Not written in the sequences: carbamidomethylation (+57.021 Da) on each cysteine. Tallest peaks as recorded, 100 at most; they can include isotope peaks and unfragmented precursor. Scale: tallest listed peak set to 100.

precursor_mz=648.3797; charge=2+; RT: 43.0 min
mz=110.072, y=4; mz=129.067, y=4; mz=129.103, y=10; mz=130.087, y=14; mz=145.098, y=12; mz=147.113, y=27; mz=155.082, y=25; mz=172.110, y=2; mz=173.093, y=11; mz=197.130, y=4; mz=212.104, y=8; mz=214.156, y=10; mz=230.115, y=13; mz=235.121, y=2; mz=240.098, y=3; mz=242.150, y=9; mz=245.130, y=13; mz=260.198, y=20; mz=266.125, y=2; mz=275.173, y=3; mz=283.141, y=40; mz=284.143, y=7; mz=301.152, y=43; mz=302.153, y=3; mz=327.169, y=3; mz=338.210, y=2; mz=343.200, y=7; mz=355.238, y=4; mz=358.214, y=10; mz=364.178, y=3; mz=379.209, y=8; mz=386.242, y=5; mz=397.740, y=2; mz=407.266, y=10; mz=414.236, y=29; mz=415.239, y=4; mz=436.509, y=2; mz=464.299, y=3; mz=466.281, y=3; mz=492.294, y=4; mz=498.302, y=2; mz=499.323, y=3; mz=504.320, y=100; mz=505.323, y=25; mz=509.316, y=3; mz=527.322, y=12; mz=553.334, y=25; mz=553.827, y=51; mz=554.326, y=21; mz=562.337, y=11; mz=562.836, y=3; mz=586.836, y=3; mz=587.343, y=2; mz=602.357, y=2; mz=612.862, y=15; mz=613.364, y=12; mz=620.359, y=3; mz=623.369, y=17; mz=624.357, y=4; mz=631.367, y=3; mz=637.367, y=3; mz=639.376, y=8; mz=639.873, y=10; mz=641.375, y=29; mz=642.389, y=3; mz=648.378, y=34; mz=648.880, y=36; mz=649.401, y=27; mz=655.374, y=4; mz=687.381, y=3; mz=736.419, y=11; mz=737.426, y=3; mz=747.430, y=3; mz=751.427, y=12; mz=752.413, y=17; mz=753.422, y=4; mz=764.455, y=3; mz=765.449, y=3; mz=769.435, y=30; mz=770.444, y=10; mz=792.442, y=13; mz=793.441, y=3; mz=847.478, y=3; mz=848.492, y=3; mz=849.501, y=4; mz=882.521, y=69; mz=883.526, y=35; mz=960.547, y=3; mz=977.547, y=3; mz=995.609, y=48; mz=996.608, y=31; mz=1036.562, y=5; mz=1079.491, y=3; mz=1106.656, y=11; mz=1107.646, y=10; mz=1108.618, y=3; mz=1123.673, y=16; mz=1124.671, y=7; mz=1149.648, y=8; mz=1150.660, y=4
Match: ATQLLQHPFIK
Conf.: 0.99
Next best: none
Mods: none; Elemental formula: C61H98N16O15; Monoisotopic mass: 1294.7398 Da; Mass error: +3.9 ppm; Matched intensity: 84%; Protein match: Serine/threonine-protein kinase 3 (STK3, Q13188); Protein positions: 269-279; Organism: Homo sapiens; Measured neutral mass: 1294.745 Da; Order taken from the database: none
Peak annotations: 110.07 imm(H) | 129.10 y1-H2O | 130.09 y1-NH3 | 145.10 a2 | 147.11 y1 | 155.08 b2-H2O | 173.09 b2 | 212.10 internal-TQ-H2O | 214.16 internal-QL-CO | 230.12 internal-TQ | 235.12 internal-HP | 242.15 internal-QL | 245.13 internal-PF | 260.20 y2 | 266.13 internal-QH | 283.14 b3-H2O | 284.14 b3-H2O iso1 | 301.15 b3 | 302.15 b3 iso1 | 343.20 internal-TQL | 355.24 internal-QLL | 358.21 internal-PFI | 379.21 internal-LQH | 386.24 a4 | 407.27 y3 | 414.24 b4 | 415.24 b4 iso1 | 492.29 internal-LLQH | 498.30 y8++ | 499.32 a5 | 504.32 y4 | 505.32 y4 iso1 | 509.32 b5-H2O | 527.32 b5 | 553.83 y9-NH3++ | 554.33 y9-NH3++ iso1 | 562.34 y9++ | 562.84 y9++ iso1 | 612.86 y10++ | 613.36 y10++ iso1 | 624.36 y5-NH3 | 637.37 b6-H2O | 639.38 prec-H2O++ | 639.87 prec-NH3++ | 641.38 y5 | 648.38 prec++ | 648.88 prec++ iso1 | 655.37 b6 | 752.41 y6-NH3 | 753.42 y6-NH3 iso1 | 769.44 y6 | 770.44 y6 iso1 | 792.44 b7 | 793.44 b7 iso1 | 882.52 y7 | 883.53 y7 iso1 | 995.61 y8 | 996.61 y8 iso1 | 1036.56 b9 | 1123.67 y9 | 1124.67 y9 iso1 | 1149.65 b10 | 1150.66 b10 iso1

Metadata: The sample derives from Homo sapiens. Precursor fragmentation: HCD.